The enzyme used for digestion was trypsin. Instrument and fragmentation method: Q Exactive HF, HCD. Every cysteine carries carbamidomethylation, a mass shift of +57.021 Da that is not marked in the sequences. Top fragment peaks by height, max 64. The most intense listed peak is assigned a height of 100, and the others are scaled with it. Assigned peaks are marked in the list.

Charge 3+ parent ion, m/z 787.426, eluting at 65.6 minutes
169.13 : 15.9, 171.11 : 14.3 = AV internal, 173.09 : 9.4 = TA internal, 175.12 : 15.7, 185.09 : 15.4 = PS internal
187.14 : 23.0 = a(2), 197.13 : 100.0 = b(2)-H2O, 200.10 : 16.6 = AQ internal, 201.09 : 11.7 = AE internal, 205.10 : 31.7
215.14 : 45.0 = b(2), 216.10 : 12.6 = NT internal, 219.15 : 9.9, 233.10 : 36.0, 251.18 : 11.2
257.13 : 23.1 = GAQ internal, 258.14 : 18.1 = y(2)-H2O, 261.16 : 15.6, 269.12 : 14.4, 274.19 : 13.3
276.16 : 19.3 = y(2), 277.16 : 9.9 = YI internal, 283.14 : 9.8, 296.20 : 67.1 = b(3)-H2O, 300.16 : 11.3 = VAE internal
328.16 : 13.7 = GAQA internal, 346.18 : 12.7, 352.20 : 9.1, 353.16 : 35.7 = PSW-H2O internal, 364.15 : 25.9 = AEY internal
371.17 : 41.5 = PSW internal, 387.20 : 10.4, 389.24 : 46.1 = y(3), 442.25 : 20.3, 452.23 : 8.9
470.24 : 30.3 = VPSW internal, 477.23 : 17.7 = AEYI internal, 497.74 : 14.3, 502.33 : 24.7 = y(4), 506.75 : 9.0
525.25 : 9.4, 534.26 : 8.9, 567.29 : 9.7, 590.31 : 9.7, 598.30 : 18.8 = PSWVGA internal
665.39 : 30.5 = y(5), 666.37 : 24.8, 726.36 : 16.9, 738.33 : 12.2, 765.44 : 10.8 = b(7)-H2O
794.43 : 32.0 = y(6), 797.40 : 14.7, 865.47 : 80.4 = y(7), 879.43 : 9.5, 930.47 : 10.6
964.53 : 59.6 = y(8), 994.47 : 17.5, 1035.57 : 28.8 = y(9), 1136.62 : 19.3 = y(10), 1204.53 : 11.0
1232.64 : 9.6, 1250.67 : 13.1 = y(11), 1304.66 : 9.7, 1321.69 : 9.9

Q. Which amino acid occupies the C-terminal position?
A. Lysine, K.

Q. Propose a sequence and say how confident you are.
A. LTVPSWVGAQANTAVAEYILEK
Match probability: 0.99

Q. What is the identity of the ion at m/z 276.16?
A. mz=276.16; ion=y(2); description=the last 2 residues (EK), charge 1+

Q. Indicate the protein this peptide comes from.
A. ABC transporter substrate-binding protein (OGH68_22465, A0ABY6IB75), residues 48 to 69.

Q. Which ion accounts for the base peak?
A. Peak m/z 197.13 -> b(2)-H2O: the first 2 residues (LT), charge 1+ after loss of water.

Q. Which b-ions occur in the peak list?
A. b2.